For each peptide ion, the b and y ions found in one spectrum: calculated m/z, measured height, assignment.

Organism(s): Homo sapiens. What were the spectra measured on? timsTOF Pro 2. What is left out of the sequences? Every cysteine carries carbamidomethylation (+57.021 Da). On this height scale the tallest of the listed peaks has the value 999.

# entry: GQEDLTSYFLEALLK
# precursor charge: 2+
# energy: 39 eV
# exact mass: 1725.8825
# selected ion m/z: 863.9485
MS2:
1) 373.281 | 999 y3
2) 543.241 | 954 b5
3) 686.445 | 835 y6
4) 430.157 | 790 b4
5) 731.321 | 626 b7
6) 1083.609 | 552 y9
7) 444.318 | 343 y4
8) 833.513 | 328 y7
9) 1184.656 | 328 y10
10) 1041.452 | 164 b9
11) 644.289 | 149 b6
$$$$

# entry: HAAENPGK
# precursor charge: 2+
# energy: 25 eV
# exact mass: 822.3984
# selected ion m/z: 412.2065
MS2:
1) 686.347 | 999 y7
2) 523.226 | 575 b5
3) 615.310 | 366 y6
4) 301.187 | 346 y3
5) 209.103 | 313 b2
6) 409.183 | 300 b4
7) 677.300 | 248 b7
8) 544.273 | 235 y5
9) 415.230 | 78 y4
10) 620.279 | 65 b6
$$$$

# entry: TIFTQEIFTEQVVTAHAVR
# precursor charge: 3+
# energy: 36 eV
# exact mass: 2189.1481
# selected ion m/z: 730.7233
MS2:
1) 679.365 | 999 y12 2+
2) 988.515 | 690 y17 2+
3) 362.207 | 599 b3
4) 654.368 | 454 y6
5) 800.428 | 406 y14 2+
6) 605.831 | 400 y11 2+
7) 490.785 | 394 y9 2+
8) 735.907 | 333 y13 2+
9) 914.981 | 303 y16 2+
10) 482.283 | 279 y4
11) 591.314 | 279 b5
12) 463.255 | 260 b4
13) 980.564 | 260 y9
14) 345.224 | 224 y3
15) 864.457 | 218 y15 2+
16) 553.320 | 206 y5
17) 1210.654 | 194 y11
18) 852.505 | 182 y8
19) 753.437 | 176 y7
20) 833.440 | 145 b7
21) 215.139 | 139 b2
22) 720.356 | 139 b6
23) 426.756 | 73 y8 2+
24) 1109.606 | 61 y10
$$$$

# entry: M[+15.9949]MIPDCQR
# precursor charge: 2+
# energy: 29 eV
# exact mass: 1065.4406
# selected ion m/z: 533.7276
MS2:
1) 675.288 | 999 y5
2) 392.167 | 678 b3
3) 279.083 | 378 b2
4) 788.372 | 259 y6
5) 578.235 | 238 y4
6) 919.412 | 135 y7
7) 463.208 | 62 y3
$$$$

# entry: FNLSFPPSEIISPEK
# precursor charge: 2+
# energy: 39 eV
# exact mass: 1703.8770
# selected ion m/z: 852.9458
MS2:
1) 262.119 | 999 b2
2) 462.235 | 773 b4
3) 1096.589 | 566 y10
4) 460.240 | 474 y4
5) 706.356 | 422 b6
6) 609.303 | 360 b5
7) 375.203 | 340 b3
8) 1243.657 | 268 y11
9) 686.408 | 247 y6
10) 373.208 | 237 y3
11) 902.483 | 237 y8
12) 815.451 | 206 y7
13) 999.536 | 206 y9
14) 1332.683 | 124 b12
15) 573.324 | 103 y5
16) 890.441 | 103 b8
$$$$

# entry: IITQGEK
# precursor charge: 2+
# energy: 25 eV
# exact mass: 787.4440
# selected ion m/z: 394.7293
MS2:
1) 562.283 | 999 y5
2) 333.177 | 371 y3
3) 675.367 | 339 y6
4) 461.235 | 298 y4
5) 276.155 | 186 y2
6) 227.175 | 78 b2
7) 328.223 | 52 b3
$$$$

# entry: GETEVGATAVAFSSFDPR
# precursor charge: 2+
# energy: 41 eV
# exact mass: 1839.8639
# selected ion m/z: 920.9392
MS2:
1) 417.162 | 999 b4
2) 288.119 | 910 b3
3) 708.331 | 767 y6
4) 272.172 | 642 y2
5) 516.230 | 482 b5
6) 573.251 | 464 b6
7) 926.437 | 178 y8
$$$$

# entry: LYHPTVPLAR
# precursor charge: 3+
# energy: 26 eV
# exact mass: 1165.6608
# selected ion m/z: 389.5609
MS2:
1) 456.293 | 999 y4
2) 359.240 | 700 y3
3) 414.214 | 481 b3
4) 656.409 | 451 y6
5) 246.156 | 439 y2
6) 306.661 | 420 b5 2+
7) 228.650 | 402 y4 2+
8) 555.361 | 360 y5
9) 753.462 | 347 y7
10) 445.764 | 311 y8 2+
11) 612.314 | 292 b5
12) 511.266 | 146 b4
13) 711.382 | 67 b6
$$$$

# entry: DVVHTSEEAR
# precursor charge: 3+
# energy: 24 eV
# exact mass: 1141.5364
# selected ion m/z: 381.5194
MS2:
1) 692.321 | 999 y6
2) 415.194 | 523 y7 2+
3) 375.199 | 275 y3
4) 504.241 | 275 y4
5) 591.273 | 252 y5
6) 464.728 | 216 y8 2+
7) 928.448 | 150 y8
8) 246.156 | 134 y2
9) 639.310 | 130 b6
10) 514.262 | 110 y9 2+
11) 451.230 | 94 b4
12) 829.380 | 39 y7
$$$$

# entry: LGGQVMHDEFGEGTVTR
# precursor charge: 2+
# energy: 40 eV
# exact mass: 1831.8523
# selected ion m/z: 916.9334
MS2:
1) 276.167 | 999 y2
2) 723.361 | 941 b7
3) 1247.565 | 884 y11
4) 356.193 | 864 b4
5) 455.261 | 807 b5
6) 866.437 | 788 y8
7) 838.388 | 557 b8
8) 1110.506 | 461 y10
9) 586.302 | 384 b6
10) 533.304 | 269 y5
11) 719.368 | 192 y7
12) 1378.606 | 192 y12
$$$$

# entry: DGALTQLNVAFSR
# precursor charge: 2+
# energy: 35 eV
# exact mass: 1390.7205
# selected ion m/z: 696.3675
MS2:
1) 693.368 | 999 y6
2) 480.257 | 490 y4
3) 806.452 | 431 y7
4) 699.367 | 425 b7
5) 409.219 | 419 y3
6) 579.325 | 419 y5
7) 244.093 | 389 b3
8) 586.283 | 227 b6
9) 1148.642 | 221 y10
10) 262.151 | 209 y2
11) 357.177 | 197 b4
12) 813.410 | 144 b8
13) 934.510 | 132 y8
14) 458.225 | 96 b5
15) 1035.558 | 90 y9
16) 912.479 | 72 b9
$$$$

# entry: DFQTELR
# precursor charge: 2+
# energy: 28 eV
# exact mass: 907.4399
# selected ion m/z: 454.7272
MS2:
1) 646.352 | 999 y5
2) 518.293 | 856 y4
3) 263.103 | 239 b2
4) 288.203 | 230 y2
5) 417.246 | 226 y3
6) 391.161 | 166 b3
7) 492.209 | 120 b4
$$$$

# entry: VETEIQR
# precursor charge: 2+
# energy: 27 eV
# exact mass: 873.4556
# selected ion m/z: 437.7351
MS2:
1) 646.352 | 999 y5
2) 416.262 | 201 y3
3) 545.304 | 190 y4
4) 775.394 | 187 y6
5) 303.178 | 138 y2
6) 229.118 | 132 b2
7) 572.293 | 28 b5
$$$$

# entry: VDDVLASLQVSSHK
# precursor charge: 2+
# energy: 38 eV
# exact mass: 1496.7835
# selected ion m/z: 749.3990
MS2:
1) 330.130 | 999 b3
2) 956.516 | 892 y9
3) 429.198 | 617 b4
4) 613.319 | 476 b6
5) 798.447 | 355 y7
6) 284.172 | 295 y2
7) 371.204 | 295 y3
8) 885.479 | 295 y8
9) 1069.600 | 241 y10
10) 458.236 | 201 y4
11) 542.282 | 194 b5
12) 1168.668 | 181 y11
13) 557.304 | 174 y5
14) 685.363 | 154 y6
15) 215.103 | 80 b2
16) 1283.695 | 80 y12
17) 941.494 | 67 b9
$$$$